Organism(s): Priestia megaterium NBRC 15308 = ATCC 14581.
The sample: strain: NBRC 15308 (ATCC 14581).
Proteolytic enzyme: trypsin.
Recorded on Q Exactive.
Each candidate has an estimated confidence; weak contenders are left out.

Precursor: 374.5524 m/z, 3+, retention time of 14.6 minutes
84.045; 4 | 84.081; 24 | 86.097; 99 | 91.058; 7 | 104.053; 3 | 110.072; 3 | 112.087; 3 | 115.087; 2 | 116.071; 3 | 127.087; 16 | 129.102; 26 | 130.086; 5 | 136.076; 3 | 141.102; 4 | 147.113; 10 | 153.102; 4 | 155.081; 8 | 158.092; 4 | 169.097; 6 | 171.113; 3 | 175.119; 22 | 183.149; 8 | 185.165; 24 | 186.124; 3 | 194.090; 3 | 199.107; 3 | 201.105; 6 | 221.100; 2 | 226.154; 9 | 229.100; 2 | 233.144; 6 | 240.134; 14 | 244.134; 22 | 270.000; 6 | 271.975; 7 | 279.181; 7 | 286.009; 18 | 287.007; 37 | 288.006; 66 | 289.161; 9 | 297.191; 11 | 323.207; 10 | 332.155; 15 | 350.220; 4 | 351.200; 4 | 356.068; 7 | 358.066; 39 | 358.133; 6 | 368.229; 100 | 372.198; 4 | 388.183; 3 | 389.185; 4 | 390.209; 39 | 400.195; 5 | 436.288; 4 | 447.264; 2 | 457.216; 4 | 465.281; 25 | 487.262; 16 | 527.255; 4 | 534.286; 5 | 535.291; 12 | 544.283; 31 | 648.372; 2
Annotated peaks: 84.08: immonium K-NH3, 86.10: immonium L/I, 112.09: immonium R-NH3, 127.09: GP-CO internal, 141.10: PA-CO internal, 155.08: GP internal, 158.09: y1-NH3, 169.10: PA internal, 171.11: IG internal, 175.12: y1, 199.11: PT internal, 226.15: b2, 233.14: b5++, 240.13: PAA internal, 244.13: y4++, 279.18: b3-H2O, 289.16: y2, 297.19: b3, 350.22: b4-H2O, 351.20: b4-NH3, 368.23: b4, 372.20: y3-H2O, 390.21: y3, 465.28: b5, 487.26: y4, 527.26: y5-NH3, 544.28: y5
Best candidate: KPAAPIGPTNR
Match confidence: 0.99
Elemental formula: C49H84N16O14
Theoretical neutral mass: 1120.6353 Da
Error: +0.1 ppm
Matched intensity: 57%
Source protein: Undecaprenyl-diphosphatase (uppP, A0A0B6AIL9)
Residues: 79-89
Protein's organism: Priestia megaterium
Order not fixed by the main ion series: K1-P2